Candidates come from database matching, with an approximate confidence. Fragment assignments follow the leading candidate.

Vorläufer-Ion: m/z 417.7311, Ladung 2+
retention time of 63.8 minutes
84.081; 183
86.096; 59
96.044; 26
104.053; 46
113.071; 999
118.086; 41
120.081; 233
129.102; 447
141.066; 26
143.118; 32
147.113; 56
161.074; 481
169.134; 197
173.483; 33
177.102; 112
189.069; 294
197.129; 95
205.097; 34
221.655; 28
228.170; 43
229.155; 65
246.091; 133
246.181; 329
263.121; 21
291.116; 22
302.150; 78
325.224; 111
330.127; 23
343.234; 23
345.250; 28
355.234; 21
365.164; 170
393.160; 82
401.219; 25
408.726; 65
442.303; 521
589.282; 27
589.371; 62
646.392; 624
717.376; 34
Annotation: 118.09 y1 +V; 246.18 y2 +K; 345.25 y3 +V; 442.30 y4 +P; 221.66 y4^2; 589.37 y5 +F; 646.39 y6 +G; 189.07 b2 +GM; 246.09 b3 +G; 393.16 b4 +F; 589.28 b6 +PV; 717.38 b7 +K; 228.17 y2-18; 229.16 y2-17; 161.07 a2; 365.16 a4; 408.73 precursor-18^2; 169.13 internal-PV-28; 177.10 internal-GF-28; 197.13 internal-PV; 205.10 internal-GF; 302.15 internal-GFP; 325.22 internal-PVK; 401.22 internal-GFPV; 84.08 imm. K-17; 104.05 imm. M; 120.08 imm. F
Top hit: GMGFPVKV
Probability: 99%
Close rivals: nothing close
Modifications: none
Monoisotopic mass: 833.4469 Da
Explained intensity: 70%
Cleavages seen: 6 of 7
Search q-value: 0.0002
Protein's organism: Homo sapiens
Observed mass: 833.448 Da

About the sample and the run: Sample species: Homo sapiens. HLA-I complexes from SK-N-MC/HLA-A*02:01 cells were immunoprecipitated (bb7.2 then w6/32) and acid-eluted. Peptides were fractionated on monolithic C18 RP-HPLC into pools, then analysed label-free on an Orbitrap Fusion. Recorded for this sample: run type: fraction series; strain: SK-N-MC expressing HLA-A*02:01; material: cells; health: Ewing sarcoma; treatment: interferon gamma; dose: 100 IU/mL; time: 24 h; extract: HLA class I peptides (bb7.2 immunoprecipitation); fraction: 2. No protease digestion was performed before the peptides were measured. The fragmentation method was HCD, and the measurements were made on Orbitrap Fusion.